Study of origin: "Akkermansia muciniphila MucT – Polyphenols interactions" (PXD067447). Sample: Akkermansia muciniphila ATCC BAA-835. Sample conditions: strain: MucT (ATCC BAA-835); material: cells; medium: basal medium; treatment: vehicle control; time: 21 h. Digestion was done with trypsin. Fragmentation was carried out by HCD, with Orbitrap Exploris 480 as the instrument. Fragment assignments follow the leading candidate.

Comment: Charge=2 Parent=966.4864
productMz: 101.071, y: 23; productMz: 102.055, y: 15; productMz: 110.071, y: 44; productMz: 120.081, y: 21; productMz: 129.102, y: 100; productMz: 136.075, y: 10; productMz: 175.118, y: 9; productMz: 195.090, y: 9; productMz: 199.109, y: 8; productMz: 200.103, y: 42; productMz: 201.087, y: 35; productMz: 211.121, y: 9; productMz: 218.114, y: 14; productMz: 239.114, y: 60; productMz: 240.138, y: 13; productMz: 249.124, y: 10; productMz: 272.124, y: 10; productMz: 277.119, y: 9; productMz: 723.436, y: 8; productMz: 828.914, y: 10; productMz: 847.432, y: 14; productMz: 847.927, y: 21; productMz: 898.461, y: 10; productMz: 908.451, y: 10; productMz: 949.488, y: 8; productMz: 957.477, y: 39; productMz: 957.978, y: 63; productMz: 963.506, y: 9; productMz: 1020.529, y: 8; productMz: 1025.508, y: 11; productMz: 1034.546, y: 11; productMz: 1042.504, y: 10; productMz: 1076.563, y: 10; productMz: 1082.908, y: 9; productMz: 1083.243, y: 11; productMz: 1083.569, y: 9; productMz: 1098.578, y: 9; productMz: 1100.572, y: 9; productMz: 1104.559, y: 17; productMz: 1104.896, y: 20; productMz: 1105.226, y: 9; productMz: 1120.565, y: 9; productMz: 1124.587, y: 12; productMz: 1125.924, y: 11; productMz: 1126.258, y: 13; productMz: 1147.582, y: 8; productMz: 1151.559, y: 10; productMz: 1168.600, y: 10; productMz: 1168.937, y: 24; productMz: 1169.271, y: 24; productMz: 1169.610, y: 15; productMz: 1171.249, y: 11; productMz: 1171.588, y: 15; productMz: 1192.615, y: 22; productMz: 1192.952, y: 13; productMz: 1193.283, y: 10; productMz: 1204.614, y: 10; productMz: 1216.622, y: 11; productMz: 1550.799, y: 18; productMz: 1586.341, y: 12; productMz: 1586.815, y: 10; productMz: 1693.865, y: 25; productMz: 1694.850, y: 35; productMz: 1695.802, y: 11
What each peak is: 1025.508 (y8+) | 1124.587 (y9+) | 1693.865 (y14+) | 847.432 (y14++) | 239.114 (b2+) | 211.121 (a2+) | 957.477 (p-H2O++) | 957.978 (p-NH3++) | 102.055 (E immonium) | 110.071 (H immonium) | 120.081 (F immonium) | 847.927 (y14++ iso1)
Possible identities:
  HTPTLEEVFVEMTRKD (60%)